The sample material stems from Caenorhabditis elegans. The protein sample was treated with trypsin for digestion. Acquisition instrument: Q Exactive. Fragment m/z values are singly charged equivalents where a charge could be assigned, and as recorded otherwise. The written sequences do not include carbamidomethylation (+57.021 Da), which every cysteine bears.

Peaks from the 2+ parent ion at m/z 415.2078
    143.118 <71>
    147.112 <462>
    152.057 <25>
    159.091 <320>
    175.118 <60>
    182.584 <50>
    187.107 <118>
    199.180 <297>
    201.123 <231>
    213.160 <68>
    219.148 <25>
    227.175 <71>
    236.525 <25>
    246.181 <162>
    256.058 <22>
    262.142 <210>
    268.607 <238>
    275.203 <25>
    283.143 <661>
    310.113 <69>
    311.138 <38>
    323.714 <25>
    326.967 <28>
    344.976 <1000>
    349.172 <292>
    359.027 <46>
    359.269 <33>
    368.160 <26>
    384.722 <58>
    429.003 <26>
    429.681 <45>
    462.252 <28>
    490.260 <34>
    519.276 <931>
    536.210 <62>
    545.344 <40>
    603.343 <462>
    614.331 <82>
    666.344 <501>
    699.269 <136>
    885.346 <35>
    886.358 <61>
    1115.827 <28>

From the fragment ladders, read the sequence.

At charge 2+, a precursor m/z of 415.2078 gives a neutral mass of 828.401 Da.

Stepping through the y ions from the C-terminus, beginning from water plus a proton (19.018):
y1 147.112: +128.094 = K
y2 262.142: +115.030 = D
y3 349.172: +87.030 = S
y4 462.252: +113.080 = L/I
y5 519.276: +57.024 = G
y6 666.344: +147.068 = F
MH+ exceeds the last y ion by 163.06, corresponding to Y

Reading from the N-terminal end, the b series starts at a proton (1.007):
b2 311.138: +310.131 = a mass that would fit F + Y
b3 368.160: +57.022 = G

The sequence assigned to this spectrum is YFGISDK, and its computed mass is 828.402 Da. The steps do not tell L from I, so the letters chosen there are not shown by the ladders.

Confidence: 0.99
Fragment matches:
- 147.112: y1
- 262.142: y2
- 349.172: y3
- 462.252: y4
- 519.276: y5
- 666.344: y6
- 311.138: b2
- 368.160: b3
- 283.143: a2
- 201.123: int IS